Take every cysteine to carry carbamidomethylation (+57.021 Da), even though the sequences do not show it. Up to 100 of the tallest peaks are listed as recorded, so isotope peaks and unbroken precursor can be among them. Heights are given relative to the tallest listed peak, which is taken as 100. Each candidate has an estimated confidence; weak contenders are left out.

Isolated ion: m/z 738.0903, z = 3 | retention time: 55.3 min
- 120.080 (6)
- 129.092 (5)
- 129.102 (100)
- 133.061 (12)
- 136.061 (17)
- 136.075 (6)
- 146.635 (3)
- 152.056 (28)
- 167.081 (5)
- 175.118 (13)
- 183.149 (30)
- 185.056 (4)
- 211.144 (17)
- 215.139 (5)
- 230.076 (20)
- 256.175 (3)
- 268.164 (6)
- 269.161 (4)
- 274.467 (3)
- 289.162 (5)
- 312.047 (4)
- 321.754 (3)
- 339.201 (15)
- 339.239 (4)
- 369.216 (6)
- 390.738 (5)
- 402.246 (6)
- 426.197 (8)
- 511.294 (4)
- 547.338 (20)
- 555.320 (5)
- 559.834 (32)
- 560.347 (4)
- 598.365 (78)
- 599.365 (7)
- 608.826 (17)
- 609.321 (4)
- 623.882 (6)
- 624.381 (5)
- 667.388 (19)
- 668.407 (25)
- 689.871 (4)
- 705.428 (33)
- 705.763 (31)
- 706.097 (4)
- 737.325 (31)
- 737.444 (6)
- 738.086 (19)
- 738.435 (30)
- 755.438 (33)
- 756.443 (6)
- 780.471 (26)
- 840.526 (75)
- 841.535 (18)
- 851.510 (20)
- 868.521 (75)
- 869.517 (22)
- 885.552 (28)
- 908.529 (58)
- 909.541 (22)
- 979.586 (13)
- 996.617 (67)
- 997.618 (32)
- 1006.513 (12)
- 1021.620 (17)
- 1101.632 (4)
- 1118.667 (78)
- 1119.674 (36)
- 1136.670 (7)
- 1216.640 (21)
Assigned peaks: 120.08 -> b2-NH3++; 175.12 -> y1; 183.15 -> PL-CO internal; 211.14 -> PL internal; 215.14 -> TL internal; 256.18 -> b2; 268.16 -> PLG internal; 269.16 -> b5-H2O++; 289.16 -> y2; 339.20 -> PLGA internal; 339.24 -> IKP internal; 369.22 -> b7-H2O++; 390.74 -> y7-H3PO4++; 402.25 -> y3; 547.34 -> b10++; 555.32 -> b5; 559.83 -> y11-H3PO4++; 598.37 -> y5; 599.37 -> y5 isotope; 608.83 -> y11++; 623.88 -> b12-NH3++; 624.38 -> b12-NH3++ isotope; 667.39 -> y6-H3PO4; 668.41 -> b6; 705.43 -> prec-H3PO4+++; 705.76 -> prec-H3PO4+++ isotope; 706.10 -> prec-H3PO4+++ 2nd isotope; 738.09 -> prec+++; 755.44 -> b7; 756.44 -> b7 isotope; 780.47 -> y7-H3PO4; 840.53 -> a8; 841.54 -> a8 isotope; 868.52 -> b8; 908.53 -> y9-H3PO4; 979.59 -> b9-NH3; 996.62 -> b9; 997.62 -> b9 isotope; 1006.51 -> y9; 1021.62 -> y10-H3PO4; 1118.67 -> y11-H3PO4; 1119.67 -> y11-H3PO4 isotope; 1216.64 -> y11
Peptide candidates:
1. RVPTTLSIKPLGAIS(ph)PVLNR (prob. 0.99)
Chemical formula: C96H171N28O29P
Calculated monoisotopic mass: 2211.2504 Da
Precursor error: -0.6 ppm
Backbone bonds with an ion: 12 of 19
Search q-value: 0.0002
Precursor neutral mass: 2211.249 Da

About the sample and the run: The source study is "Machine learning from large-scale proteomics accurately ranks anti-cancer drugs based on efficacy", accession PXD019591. The origin of the sample is Homo sapiens. Sample details: material: cancer cell line. Protease: trypsin. How were the spectra acquired? On Q Exactive Plus, using HCD.